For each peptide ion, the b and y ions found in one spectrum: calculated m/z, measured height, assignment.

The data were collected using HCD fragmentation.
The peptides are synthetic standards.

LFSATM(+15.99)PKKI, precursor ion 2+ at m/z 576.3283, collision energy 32
```text
132.102=13 [y1]
260.197=20 [y2]
261.160=31 [b2]
348.192=8 [b3]
446.252=16 [y8 2+]
485.345=35 [y4]
510.781=10 [b9 2+]
519.786=23 [y9 2+]
632.380=4 [y5]
733.428=15 [y6]
804.465=11 [y7]
891.497=100 [y8]
1020.555=4 [b9]
1038.565=20 [y9]
```

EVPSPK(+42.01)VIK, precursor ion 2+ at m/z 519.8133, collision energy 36
```text
147.113=25 [y1]
229.118=10 [b2]
260.197=9 [y2]
313.715=24 [y5 2+]
357.231=4 [y6 2+]
359.265=8 [y3]
405.758=39 [y7 2+]
529.371=7 [y4]
626.424=100 [y5]
713.456=38 [y6]
810.508=38 [y7]
```

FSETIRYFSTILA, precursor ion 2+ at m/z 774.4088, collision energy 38
```text
203.139=100 [y2]
235.108=32 [b2]
364.150=24 [b3]
449.227=11 [b7 2+]
465.198=10 [b4]
734.383=36 [b6]
897.446=24 [b7]
970.536=6 [y8]
1044.515=16 [b8]
1083.620=6 [y9]
1131.547=21 [b9]
1232.595=100 [b10]
1345.679=30 [b11]
```

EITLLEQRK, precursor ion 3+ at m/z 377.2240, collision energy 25
```text
147.113=1 [y1]
216.140=4 [y3 2+]
243.134=3 [b2]
280.661=5 [y4 2+]
337.203=51 [y5 2+]
393.745=36 [y6 2+]
431.272=9 [y3]
444.269=100 [y7 2+]
500.811=3 [y8 2+]
560.315=17 [y4]
673.399=26 [y5]
786.483=1 [y6]
```

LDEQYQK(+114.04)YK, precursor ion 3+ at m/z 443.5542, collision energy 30
```text
147.113=64 [y1]
229.118=51 [b2]
310.176=73 [y2]
358.161=28 [b3]
486.219=32 [b4]
552.314=100 [y3]
649.283=14 [b5]
680.373=31 [y4]
843.436=38 [y5]
```

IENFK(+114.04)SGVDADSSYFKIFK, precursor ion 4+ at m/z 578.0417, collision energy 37
```text
147.113=73 [y1]
204.136=5 [y3 2+]
243.134=100 [b2]
294.181=96 [y2]
357.177=50 [b3]
407.265=47 [y3]
423.250=16 [y6 2+]
466.766=17 [y7 2+]
504.245=41 [b4]
510.282=26 [y8 2+]
535.360=51 [y4]
567.795=22 [y9 2+]
603.314=22 [y10 2+]
660.827=26 [y11 2+]
682.429=59 [y5]
738.872=8 [y13 2+]
746.383=11 [b5]
782.388=12 [y14 2+]
845.492=49 [y6]
932.524=49 [y7]
989.505=5 [b8]
1019.556=47 [y8]
1134.583=35 [y9]
1205.620=19 [y10]
1320.647=21 [y11]
1563.769=6 [y14]
```

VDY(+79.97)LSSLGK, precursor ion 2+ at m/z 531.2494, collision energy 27
```text
147.113=4 [y1]
204.134=18 [y2]
215.103=26 [b2]
317.218=6 [y3]
404.250=12 [y4]
458.132=27 [b3]
481.715=19 [y8 2+]
491.282=29 [y5]
571.216=6 [b4]
604.366=23 [y6]
658.248=2 [b5]
745.280=1 [b6]
847.396=62 [y7]
858.365=2 [b7]
915.386=1 [b8]
962.423=100 [y8]
```

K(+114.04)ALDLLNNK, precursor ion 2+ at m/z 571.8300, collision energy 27
```text
147.113=9 [y1]
261.156=19 [y2]
314.182=33 [b2]
375.199=32 [y3]
427.266=31 [b3]
488.283=22 [y4]
498.777=1 [b8 2+]
542.293=16 [b4]
601.367=25 [y5]
655.377=19 [b5]
716.394=46 [y6]
768.461=25 [b6]
829.478=100 [y7]
882.504=12 [b7]
900.515=34 [y8]
996.547=5 [b8]
```

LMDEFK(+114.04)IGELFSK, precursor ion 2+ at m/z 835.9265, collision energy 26
```text
147.113=8 [y1]
234.145=27 [y2]
245.132=16 [b2]
360.159=19 [b3]
381.213=29 [y3]
489.201=19 [b4]
494.297=21 [y4]
518.295=2 [y8 2+]
591.830=10 [y9 2+]
623.340=12 [y5]
636.270=14 [b5]
656.351=7 [y10 2+]
680.361=100 [y6]
713.864=66 [y11 2+]
762.874=2 [b12 2+]
779.385=62 [y12 2+]
793.445=80 [y7]
878.408=43 [b6]
991.492=54 [b7]
1035.583=52 [y8]
1048.513=7 [b8]
1177.556=13 [b9]
1182.652=36 [y9]
1290.640=11 [b10]
1311.694=16 [y10]
1426.721=38 [y11]
1437.708=14 [b11]
1524.740=5 [b12]
```

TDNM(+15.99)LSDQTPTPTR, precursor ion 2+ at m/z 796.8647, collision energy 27
```text
175.119=8 [y1]
217.082=6 [b2]
276.167=2 [y2]
331.125=16 [b3]
373.219=53 [y3]
474.267=7 [y4]
478.160=38 [b4]
571.320=100 [y5]
591.244=17 [b5]
631.806=4 [y11 2+]
672.367=39 [y6]
678.276=5 [b6]
688.827=17 [y12 2+]
746.341=1 [y13 2+]
793.303=7 [b7]
800.426=24 [y7]
915.453=35 [y8]
921.362=6 [b8]
1002.485=96 [y9]
1022.410=14 [b9]
1115.569=44 [y10]
1220.510=4 [b11]
1262.604=8 [y11]
1376.647=2 [y12]
```

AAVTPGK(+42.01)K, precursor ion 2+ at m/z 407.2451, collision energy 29
```text
143.081=20 [b2]
147.113=2 [y1]
236.150=15 [y4 2+]
242.150=12 [b3]
286.674=4 [y5 2+]
317.218=10 [y2]
343.198=6 [b4]
374.240=13 [y3]
471.293=100 [y4]
572.340=40 [y5]
671.409=7 [y6]
742.446=1 [y7]
```

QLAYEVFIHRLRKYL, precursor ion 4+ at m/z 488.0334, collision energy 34
```text
132.102=10 [y1]
242.150=5 [b2]
313.187=6 [b3]
415.924=5 [y9 3+]
423.260=2 [y3]
424.777=1 [y6 2+]
448.947=2 [y10 3+]
476.250=6 [b4]
493.306=23 [y7 2+]
546.316=5 [y12 3+]
549.848=36 [y8 2+]
605.293=2 [b5]
606.677=4 [b14 3+]
623.383=100 [y9 2+]
672.917=55 [y10 2+]
692.445=3 [y5]
737.438=54 [y11 2+]
818.970=16 [y12 2+]
854.488=5 [y13 2+]
```